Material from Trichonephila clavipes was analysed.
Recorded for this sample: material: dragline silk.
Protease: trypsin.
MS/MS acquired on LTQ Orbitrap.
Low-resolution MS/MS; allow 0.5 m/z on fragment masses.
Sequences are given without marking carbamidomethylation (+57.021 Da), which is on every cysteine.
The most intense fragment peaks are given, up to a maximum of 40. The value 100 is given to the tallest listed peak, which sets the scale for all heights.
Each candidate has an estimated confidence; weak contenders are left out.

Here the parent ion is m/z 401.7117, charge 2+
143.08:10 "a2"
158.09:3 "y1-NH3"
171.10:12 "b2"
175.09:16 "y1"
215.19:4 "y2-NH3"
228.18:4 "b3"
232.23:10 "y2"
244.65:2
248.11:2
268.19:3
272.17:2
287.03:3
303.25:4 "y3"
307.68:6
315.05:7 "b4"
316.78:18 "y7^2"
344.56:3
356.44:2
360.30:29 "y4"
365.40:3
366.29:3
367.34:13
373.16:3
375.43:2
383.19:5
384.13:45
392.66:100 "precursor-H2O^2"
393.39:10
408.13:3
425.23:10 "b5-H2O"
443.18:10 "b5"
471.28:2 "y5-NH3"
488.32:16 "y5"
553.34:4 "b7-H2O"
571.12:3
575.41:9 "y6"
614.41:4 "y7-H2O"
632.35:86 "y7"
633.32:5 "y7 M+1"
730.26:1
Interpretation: GLGSQGAGR, probability 99%
Modified residues: none | Elemental formula: C31H55N13O12 | Monoisotopic mass: 801.4093 Da | Mass error: -0.6 ppm | Share of listed intensity explained: 76% | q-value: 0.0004